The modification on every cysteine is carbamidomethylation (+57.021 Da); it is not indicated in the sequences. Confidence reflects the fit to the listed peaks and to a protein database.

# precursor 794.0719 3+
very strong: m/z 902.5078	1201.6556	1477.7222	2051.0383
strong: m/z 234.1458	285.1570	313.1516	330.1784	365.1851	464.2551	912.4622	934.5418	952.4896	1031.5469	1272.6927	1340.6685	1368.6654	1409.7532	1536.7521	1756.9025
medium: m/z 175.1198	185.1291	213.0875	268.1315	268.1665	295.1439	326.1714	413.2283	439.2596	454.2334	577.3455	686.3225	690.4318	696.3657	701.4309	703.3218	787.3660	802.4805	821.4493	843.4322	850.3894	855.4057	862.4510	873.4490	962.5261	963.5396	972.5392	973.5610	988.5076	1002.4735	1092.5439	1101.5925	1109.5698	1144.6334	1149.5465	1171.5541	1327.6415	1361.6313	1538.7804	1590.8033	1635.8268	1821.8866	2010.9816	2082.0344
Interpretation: TGK[Carbamyl]FFAFEHAGIEPDIIVMSK
How sure: fairly confident
PTMs: carbamylation on K3
Chemical formula: C110H166N26O31S
Precursor error: +0.2 ppm
Cleavages seen: 15 of 20
Assignments: {"y2": 234.1458, "y3": 365.1851, "y4": 464.2551, "y5": 577.3455, "y6": 690.4318, "y8": 902.5078, "y9": 1031.5469, "y10": 1144.6334, "y11": 1201.6556, "y12": 1272.6927, "y13": 1409.7532, "y15^2": 843.4322, "y16": 1756.9025, "y17^2": 952.4896, "y18": 2051.0383, "b3": 330.1784, "b3-NH3": 313.1516, "PD internal": 213.0875, "FF internal": 295.1439, "PDI internal": 326.1714, "PDII internal": 439.2596}

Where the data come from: The sample was sourced from Enterobacter cloacae. Digestion: trypsin. Instrument used: Q Exactive Plus. Processing: isotope clusters collapsed and converted to charge 1; other peaks left as measured.